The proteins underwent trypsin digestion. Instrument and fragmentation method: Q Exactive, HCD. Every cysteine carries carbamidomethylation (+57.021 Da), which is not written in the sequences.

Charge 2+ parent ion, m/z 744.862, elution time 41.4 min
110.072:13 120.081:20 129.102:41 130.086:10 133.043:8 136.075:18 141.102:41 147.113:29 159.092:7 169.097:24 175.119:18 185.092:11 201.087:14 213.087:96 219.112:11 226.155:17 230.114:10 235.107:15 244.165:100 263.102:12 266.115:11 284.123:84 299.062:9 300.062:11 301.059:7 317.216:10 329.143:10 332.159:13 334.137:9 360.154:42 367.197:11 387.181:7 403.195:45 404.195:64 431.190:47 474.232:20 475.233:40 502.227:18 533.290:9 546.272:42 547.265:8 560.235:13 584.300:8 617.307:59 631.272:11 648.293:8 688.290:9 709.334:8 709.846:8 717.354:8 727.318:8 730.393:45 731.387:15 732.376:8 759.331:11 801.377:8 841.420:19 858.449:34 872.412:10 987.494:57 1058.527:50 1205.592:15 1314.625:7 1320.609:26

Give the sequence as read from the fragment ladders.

The uncharged mass of the precursor at m/z 744.862 (2+) is 1487.709 Da.

Starting from water plus a proton (19.018), the y series reads from the C-terminus:
y1 147.113: +128.095 = K
y2 244.165: +97.052 = P
y3 404.195: +160.030 = C(+57.02)
y4 475.233: +71.038 = A
y5 546.272: +71.039 = A
y6 617.307: +71.035 = A
y7 730.393: +113.086 = L/I
y8 858.449: +128.056 = Q
y9 987.494: +129.045 = E
y10 1058.527: +71.033 = A
y11 1205.592: +147.065 = F
y12 1320.609: +115.017 = D
Last y ion to whole peptide (MH+): 168.11 = perhaps A + P (order unknown)

b series, read from the N-terminus, beginning at a proton (1.007):
b2 169.097: +168.090 = perhaps A + P (order unknown)
b3 284.123: +115.026 = D
b4 431.190: +147.067 = F
b5 502.227: +71.037 = A
b6 631.272: +129.045 = E
b7 759.331: +128.059 = Q
b8 872.412: +113.081 = L/I

So far the sequence reads [gap 168.090]DFAEQLAAACPK, with masses in place of the unread parts. L stands for leucine or isoleucine, which have the same mass.

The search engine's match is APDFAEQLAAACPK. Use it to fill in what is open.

The gap of 168.090 is AP, calculated 168.090.
The peptide's calculated mass is 1487.708 Da.

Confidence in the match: 99%
Peak assignments: 120.08 is immonium F; 129.10 is y1-H2O; 130.09 is y1-NH3; 133.04 is immonium C(cam); 141.10 is a2; 147.11 is y1; 169.10 is b2; 185.09 is internal-PD-CO; 201.09 is internal-AE; 213.09 is internal-PD; 219.11 is internal-FA; 226.16 is y2-H2O; 235.11 is internal-DF-CO; 244.17 is y2; 263.10 is internal-DF; 266.12 is b3-H2O; 284.12 is b3; 329.14 is internal-AEQ; 334.14 is internal-DFA; 360.15 is internal-PDF; 403.20 is a4; 404.20 is y3; 431.19 is b4; 474.23 is a5; 475.23 is y4; 502.23 is b5; 546.27 is y5; 560.24 is internal-PDFAE; 617.31 is y6; 631.27 is b6; 688.29 is internal-PDFAEQ; 709.33 is y13++; 730.39 is y7; 759.33 is b7; 841.42 is y8-NH3; 858.45 is y8; 872.41 is b8; 987.49 is y9; 1058.53 is y10; 1205.59 is y11; 1320.61 is y12